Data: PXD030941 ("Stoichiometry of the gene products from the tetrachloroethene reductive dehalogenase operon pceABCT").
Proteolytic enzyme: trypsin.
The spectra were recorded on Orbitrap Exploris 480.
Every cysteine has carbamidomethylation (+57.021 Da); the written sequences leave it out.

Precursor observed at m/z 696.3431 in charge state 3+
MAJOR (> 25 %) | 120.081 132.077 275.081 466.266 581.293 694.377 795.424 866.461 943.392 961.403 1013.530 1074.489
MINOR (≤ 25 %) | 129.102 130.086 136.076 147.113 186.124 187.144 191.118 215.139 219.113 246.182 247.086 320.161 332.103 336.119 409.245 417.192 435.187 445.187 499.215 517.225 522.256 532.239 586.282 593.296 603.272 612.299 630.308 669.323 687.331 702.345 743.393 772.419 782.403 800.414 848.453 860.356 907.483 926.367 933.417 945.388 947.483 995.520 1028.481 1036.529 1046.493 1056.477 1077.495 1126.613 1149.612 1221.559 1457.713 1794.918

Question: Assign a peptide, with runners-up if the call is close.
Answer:
* NCGLGKDDTLFATIDGYVK (99%)

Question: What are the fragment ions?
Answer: 120.08 immonium F, 129.10 y1-H2O, 130.09 y1-NH3, 136.08 immonium Y, 147.11 y1, 186.12 int GK, 187.14 int TL-CO, 191.12 int FA-CO, 215.14 int TL, 219.11 int FA, 246.18 y2, 247.09 a2, 275.08 b2, 320.16 int FAT, 332.10 b3, 336.12 int DGY, 409.25 y3, 417.19 a4, 435.19 int DGYV, 445.19 b4, 466.27 y4, 581.29 y5, 630.31 b6, 694.38 y6, 795.42 y7, 848.45 y8-H2O, 860.36 b8, 866.46 y8, 943.39 b9-H2O, 961.40 b9, 995.52 y9-H2O, 1013.53 y9, 1046.49 a10, 1056.48 b10-H2O, 1074.49 b10, 1126.61 y10, 1221.56 b11, 1457.71 y13, 1794.92 y17-H2O

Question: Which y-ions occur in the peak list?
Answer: y1, y2, y3, y4, y5, y6, y7, y8, y9, y10 and y13.

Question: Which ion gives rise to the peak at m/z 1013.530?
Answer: At m/z 1013.530: y9, corresponding to the last 9 residues (FATIDGYVK), charge 1+.

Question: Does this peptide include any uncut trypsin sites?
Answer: Missed cleavages: 1; C-terminal to K6.

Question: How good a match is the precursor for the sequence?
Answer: Computed m/z 696.3420, giving +1.6 ppm error.